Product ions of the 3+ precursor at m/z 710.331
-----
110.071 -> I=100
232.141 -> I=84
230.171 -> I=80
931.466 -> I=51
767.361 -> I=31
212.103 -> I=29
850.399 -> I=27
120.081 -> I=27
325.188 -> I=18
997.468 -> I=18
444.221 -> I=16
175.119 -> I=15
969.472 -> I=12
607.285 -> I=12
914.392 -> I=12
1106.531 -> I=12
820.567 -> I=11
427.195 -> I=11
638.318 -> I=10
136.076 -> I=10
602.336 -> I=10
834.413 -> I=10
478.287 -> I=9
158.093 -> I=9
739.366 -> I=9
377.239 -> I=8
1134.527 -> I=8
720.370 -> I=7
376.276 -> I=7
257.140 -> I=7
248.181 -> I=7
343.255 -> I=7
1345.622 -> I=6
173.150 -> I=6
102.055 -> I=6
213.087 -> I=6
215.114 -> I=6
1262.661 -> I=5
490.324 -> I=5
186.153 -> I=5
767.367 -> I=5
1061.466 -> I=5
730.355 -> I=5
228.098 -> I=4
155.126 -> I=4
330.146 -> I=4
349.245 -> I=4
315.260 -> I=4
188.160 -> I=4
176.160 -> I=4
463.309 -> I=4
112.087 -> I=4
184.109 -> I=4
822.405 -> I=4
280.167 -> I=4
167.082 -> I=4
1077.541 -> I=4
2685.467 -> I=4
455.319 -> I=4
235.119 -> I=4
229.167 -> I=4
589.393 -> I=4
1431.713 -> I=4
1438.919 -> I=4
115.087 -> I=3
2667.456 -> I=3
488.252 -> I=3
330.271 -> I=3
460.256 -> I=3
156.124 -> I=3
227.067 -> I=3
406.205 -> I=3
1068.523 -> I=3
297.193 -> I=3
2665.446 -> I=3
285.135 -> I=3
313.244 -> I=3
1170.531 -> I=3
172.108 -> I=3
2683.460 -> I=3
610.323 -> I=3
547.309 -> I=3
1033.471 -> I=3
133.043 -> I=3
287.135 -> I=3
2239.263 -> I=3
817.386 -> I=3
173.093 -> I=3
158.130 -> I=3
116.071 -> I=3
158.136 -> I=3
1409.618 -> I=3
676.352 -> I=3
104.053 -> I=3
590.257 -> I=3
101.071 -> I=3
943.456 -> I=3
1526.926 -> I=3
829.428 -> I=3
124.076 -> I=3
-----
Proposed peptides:
- (tmt)-FTC(cam)EM(ox)FHPNIYPDGR [high]
Modifications: a TMT 6/10/11-plex tag on the N-terminus, carbamidomethylation on C3 and oxidation on M5 | Backbone bonds with an ion: 13 of 14 | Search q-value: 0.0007 | From protein: Ubiquitin-conjugating enzyme E2 G2 (UBE2G2, P60604) | Neutral mass: 2127.971 Da | Order taken from the database: P12-D13
Peaks accounted for: 175.119 is y1 +R, 232.141 is y2 +G, 444.221 is y4 +PD, 607.285 is y5 +Y, 720.370 is y6 +I, 834.413 is y7 +N, 931.466 is y8 +P, 1068.523 is y9 +H, 377.239 is b1 +(tmt)-F, 478.287 is b2 +T, 638.318 is b3 +C(cam), 767.361 is b4 +E, 914.392 is b5 +M(ox), 1061.466 is b6 +F, 1409.618 is b9 +HPN, 158.093 is y1-NH3, 215.114 is y2-NH3, 427.195 is y4-NH3, 590.257 is y5-NH3, 817.386 is y7-NH3, 850.399 is b5-CH4SO, 997.468 is b6-CH4SO, 1134.527 is b7-CH4SO, 1345.622 is b9-CH4SO, 349.245 is a1, 610.323 is a3, 739.366 is a4, 1033.471 is a6, 184.109 is int(PN-CO), 212.103 is int(PN), 213.087 is int(PD), 235.119 is int(HP), 257.140 is int(FH-CO), 285.135 is int(FH), 325.188 is int(PNI), 488.252 is int(PNIY), 102.055 is imm E, 104.053 is imm M, 110.071 is imm H, 112.087 is imm R-NH3, 120.081 is imm F, 133.043 is imm C(cam), 136.076 is imm Y, 230.171 is intact tag

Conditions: Sample origin: Homo sapiens. The digest was prepared with trypsin. Which instrument? Q Exactive HF-X. Where isotope peaks gave a fragment's charge, it was converted to its singly charged m/z.